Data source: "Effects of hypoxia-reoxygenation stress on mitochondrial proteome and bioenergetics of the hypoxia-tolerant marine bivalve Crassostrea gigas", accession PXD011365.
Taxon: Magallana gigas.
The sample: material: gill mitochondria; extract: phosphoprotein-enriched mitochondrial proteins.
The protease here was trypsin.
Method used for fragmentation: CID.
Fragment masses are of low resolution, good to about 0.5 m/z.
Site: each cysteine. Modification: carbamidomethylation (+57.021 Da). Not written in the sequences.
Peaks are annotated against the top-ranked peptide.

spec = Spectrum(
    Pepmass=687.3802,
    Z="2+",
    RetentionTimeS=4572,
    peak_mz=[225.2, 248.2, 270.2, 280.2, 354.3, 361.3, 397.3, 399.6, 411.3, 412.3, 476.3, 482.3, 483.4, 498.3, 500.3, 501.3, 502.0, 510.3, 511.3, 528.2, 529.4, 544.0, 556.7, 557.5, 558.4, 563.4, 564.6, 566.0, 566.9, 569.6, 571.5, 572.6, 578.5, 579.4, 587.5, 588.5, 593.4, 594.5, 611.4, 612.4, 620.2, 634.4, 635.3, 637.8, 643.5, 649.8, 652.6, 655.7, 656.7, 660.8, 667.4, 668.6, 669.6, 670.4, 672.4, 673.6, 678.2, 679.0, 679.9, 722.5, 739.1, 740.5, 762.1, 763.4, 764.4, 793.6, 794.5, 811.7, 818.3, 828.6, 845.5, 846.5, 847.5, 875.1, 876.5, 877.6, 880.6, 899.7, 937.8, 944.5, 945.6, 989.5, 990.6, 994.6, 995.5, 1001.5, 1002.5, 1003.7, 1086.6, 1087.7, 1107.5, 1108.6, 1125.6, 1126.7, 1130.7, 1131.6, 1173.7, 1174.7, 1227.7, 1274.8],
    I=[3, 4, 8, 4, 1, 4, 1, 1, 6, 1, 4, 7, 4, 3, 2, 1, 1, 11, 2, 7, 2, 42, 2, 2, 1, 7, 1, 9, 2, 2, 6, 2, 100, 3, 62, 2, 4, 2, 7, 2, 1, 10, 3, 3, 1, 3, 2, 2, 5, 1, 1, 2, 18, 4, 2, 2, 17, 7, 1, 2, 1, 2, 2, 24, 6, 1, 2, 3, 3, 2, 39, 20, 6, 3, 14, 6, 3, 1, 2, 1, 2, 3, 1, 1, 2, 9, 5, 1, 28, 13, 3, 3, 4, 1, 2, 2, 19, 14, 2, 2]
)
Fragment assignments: y4 = 476.3, y5 = 563.4, y6 = 634.4, y7 = 763.4, y8 = 876.5, y9 = 989.5, y10 = 1086.6, y10^2+ = 544.0, y11 = 1173.7, y11^2+ = 587.5, b5 = 498.3, b6 = 611.4, y11-H2O^2+ = 578.5, b3-H2O = 270.2, b6-H2O = 593.4, b7-H2O = 722.5, b9-H2O = 880.6, parent-H2O^2+ = 678.2, b6 isotope = 612.4, y6 isotope = 635.3, y7 isotope = 764.4, y8 isotope = 877.6, y9 isotope = 990.6, y10 isotope = 1087.7, y11 isotope = 1174.7
Interpretation: VTSPLIEASSIEK
How sure: 0.99
Could also be: -
Molecular formula: C60H104N14O22
Calculated monoisotopic mass: 1372.7450 Da
Mass error: +0.6 ppm
Share of listed intensity explained: 59%
Backbone bonds with an ion: 8 of 12
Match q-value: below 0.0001
Order not shown by the fragments: V1-T2, S10-K13